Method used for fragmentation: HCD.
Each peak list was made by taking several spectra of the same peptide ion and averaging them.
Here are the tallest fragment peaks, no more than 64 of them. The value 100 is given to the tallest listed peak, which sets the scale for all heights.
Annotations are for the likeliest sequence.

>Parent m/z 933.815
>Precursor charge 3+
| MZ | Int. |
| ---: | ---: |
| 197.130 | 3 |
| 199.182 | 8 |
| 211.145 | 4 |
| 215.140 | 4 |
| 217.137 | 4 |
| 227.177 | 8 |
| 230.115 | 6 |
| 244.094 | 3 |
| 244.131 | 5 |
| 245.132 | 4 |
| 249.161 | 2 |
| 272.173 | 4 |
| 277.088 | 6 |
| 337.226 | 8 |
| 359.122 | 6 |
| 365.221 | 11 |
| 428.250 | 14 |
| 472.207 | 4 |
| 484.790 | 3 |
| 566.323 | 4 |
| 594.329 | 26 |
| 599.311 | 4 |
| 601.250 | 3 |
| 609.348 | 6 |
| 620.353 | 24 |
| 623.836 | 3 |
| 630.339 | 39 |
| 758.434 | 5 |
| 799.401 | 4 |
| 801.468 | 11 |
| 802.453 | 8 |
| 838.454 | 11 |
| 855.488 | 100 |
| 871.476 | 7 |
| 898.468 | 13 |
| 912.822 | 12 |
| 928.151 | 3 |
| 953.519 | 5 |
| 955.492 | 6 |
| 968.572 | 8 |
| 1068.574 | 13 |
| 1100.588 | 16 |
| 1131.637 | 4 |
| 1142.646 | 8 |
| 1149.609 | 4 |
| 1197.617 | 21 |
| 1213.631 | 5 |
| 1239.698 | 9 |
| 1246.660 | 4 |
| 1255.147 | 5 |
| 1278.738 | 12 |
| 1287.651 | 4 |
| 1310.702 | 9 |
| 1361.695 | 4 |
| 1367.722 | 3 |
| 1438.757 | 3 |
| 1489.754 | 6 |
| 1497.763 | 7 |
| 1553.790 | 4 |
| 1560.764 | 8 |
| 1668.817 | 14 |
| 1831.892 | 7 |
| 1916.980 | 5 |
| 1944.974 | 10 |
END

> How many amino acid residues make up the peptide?
Residues: 25.

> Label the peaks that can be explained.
{"y2+": 272.17, "y5+": 630.34, "y6+": 758.43, "y7+": 855.49, "y7++": 428.25, "y8+": 968.57, "y8++": 484.79, "y9+": 1131.64, "y9++": 566.32, "y10+": 1246.66, "y10++": 623.84, "y11+": 1361.70, "y13+": 1489.75, "b7+": 799.40, "b8+": 898.47, "b9+": 955.49, "b10+": 1068.57, "b11+": 1197.62, "b11++": 599.31, "b12+": 1310.70, "b13+": 1367.72, "b14+": 1438.76, "b15+": 1553.79, "b16+": 1668.82, "b17+": 1831.89, "b18+": 1944.97, "y7-NH3+": 838.45, "a18+": 1916.98, "prec-NH3+++": 928.15, "int. IP": 211.15, "int. PF-CO": 217.14, "int. GAD": 244.09, "int. PF": 245.13, "int. GADD": 359.12}

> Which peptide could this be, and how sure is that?
GEEVDRIVGLEIGADDYIPKPFNPR
Conf.: 0.99
Not ruled out: none

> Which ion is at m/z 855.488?
Ion: y7+. m/z: 855.488. Corresponds to the last 7 residues (PKPFNPR), charge 1+.